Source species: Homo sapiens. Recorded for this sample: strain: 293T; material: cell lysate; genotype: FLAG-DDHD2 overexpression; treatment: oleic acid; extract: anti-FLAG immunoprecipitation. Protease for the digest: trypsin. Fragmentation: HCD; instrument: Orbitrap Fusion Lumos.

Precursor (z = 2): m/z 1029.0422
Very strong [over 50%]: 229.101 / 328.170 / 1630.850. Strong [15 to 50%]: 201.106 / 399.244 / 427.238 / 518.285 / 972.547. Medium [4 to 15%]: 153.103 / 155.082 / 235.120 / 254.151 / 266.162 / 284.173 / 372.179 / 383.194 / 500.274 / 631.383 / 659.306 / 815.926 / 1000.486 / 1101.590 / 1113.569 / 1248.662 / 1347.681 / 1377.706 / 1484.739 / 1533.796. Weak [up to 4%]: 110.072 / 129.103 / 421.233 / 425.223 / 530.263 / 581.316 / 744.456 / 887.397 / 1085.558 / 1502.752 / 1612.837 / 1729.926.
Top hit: PMVVPGVEFEPMLIPHHK
ID confidence: secure
Precursor error: +2.9 ppm
Intensity explained: 90%
Cleavages seen: 13 of 17
Source protein: Triacylglycerol hydrolase DDHD2 (DDHD2, O94830)
Residues: 549-566
Cleavage: one end was not made by the enzyme
Residues the ladder does not order: P1-M2, P11-M12, H17-K18
Fragment annotation: 284.173 y2 +HK | 421.233 y3 +H | 518.285 y4 +P | 744.456 y6 +LI | 972.547 y8 +PM | 1101.590 y9 +E | 1248.662 y10 +F | 1377.706 y11 +E | 1533.796 y13 +GV | 1630.850 y14 +P | 815.926 y14²⁺ | 1729.926 y15 +V | 229.101 b2 +PM | 328.170 b3 +V | 427.238 b4 +V | 581.316 b6 +PG | 129.103 y1-H2O | 266.162 y2-H2O | 500.274 y4-H2O | 1612.837 y14-H2O | 201.106 a2 | 399.244 a4 | 155.082 internal-PG | 235.120 internal-PH | 254.151 internal-VPG | 372.179 internal-PHH | 383.194 internal-PGVE | 530.263 internal-PGVEF | 659.306 internal-PGVEFE | 110.072 Imm-H